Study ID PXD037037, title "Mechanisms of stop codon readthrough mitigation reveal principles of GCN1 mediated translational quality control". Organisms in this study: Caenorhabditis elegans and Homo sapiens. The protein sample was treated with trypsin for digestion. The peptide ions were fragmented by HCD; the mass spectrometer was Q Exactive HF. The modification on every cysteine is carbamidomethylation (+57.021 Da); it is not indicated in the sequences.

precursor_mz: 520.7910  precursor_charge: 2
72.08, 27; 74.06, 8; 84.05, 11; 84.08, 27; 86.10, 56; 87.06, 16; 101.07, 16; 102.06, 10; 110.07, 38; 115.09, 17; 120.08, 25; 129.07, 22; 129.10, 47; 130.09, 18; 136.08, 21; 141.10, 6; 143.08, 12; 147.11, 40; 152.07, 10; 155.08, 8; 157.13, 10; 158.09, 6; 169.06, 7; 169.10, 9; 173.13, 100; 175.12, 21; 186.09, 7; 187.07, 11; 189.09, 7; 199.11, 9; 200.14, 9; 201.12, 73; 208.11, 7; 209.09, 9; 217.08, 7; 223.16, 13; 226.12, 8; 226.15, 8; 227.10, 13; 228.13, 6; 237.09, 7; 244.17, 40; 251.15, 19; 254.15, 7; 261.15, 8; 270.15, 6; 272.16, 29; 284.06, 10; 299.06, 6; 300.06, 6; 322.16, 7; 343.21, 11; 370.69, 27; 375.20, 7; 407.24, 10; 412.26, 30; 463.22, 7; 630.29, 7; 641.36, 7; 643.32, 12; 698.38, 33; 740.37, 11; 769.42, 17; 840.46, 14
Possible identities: {"SLAAGGATPAPK": 0.99}
Mods: none; Monoisotopic mass: 1039.5662 Da; Precursor error: +1.2 ppm; Matched intensity: 59%; Cleavages seen: 7 of 11; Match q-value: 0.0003; Protein: Ribosomal L1 domain-containing protein (CELE_F53F4.11, Q20720); Location: 43-54; Neutral mass: 1039.567 Da; Order not shown by the fragments: S1-L2, G6-T8, P9-A10
Peak identities: 147.11 y1 | 244.17 y2 | 412.26 y4 | 641.36 y7 | 698.38 y8 | 769.42 y9 | 840.46 y10 | 201.12 b2 | 272.16 b3 | 129.10 y1-H2O | 130.09 y1-NH3 | 226.15 y2-H2O | 254.15 b3-H2O | 173.13 a2 | 101.07 int. AG-CO | 115.09 int. AA-CO | 129.07 int. AG | 141.10 int. PA-CO | 143.08 int. AA | 169.10 int. PA | 186.09 int. AGG | 199.11 int. TP | 74.06 imm T | 84.08 imm K-NH3 | 86.10 imm L/I